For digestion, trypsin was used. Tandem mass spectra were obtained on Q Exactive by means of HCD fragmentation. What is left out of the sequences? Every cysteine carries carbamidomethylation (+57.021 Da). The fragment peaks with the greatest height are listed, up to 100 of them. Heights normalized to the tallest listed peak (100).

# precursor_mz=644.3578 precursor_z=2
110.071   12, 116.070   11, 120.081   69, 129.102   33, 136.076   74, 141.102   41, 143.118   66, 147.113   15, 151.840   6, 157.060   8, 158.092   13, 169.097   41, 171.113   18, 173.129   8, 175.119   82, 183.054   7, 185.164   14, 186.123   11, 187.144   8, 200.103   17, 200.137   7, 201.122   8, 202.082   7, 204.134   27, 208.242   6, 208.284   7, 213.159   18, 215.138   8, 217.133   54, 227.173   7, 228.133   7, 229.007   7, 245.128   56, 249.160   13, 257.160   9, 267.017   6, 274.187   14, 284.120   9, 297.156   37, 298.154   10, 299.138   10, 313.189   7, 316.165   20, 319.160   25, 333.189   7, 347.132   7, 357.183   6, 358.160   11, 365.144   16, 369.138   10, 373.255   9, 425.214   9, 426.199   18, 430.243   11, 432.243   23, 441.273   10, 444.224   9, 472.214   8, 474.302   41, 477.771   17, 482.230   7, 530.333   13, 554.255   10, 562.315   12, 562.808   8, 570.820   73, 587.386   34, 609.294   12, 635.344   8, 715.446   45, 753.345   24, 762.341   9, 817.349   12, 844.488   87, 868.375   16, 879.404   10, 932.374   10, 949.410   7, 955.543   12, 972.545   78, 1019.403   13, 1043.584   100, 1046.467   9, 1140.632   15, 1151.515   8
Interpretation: FPAQEQITVVR 99%
Mods: none; Chemical formula: C58H94N16O17; Monoisotopic mass: 1286.6983 Da; Error: +2.1 ppm; Matched intensity: 58%; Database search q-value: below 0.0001; Precursor neutral mass: 1286.701 Da; Order not fixed by the main ion series: none
Peaks accounted for: imm F (120.081), internal PA-CO (141.102), y1-NH3 (158.092), internal PA (169.097), internal TV-CO (173.129), y1 (175.119), internal IT-CO (187.144), internal AQ (200.103), internal TV (201.122), internal IT (215.138), a2 (217.133), b2 (245.128), y2-NH3 (257.160), y2 (274.187), internal PAQ (297.156), b3-H2O (298.154), b3 (316.165), y3 (373.255), internal PAQE (426.199), b4 (444.224), y4 (474.302), y8-H2O++ (477.771), internal PAQEQ (554.255), y10++ (570.820), y5 (587.386), parent-H2O++ (635.344), y6 (715.446), y7 (844.488), y8 (972.545), y9 (1043.584), y10 (1140.632)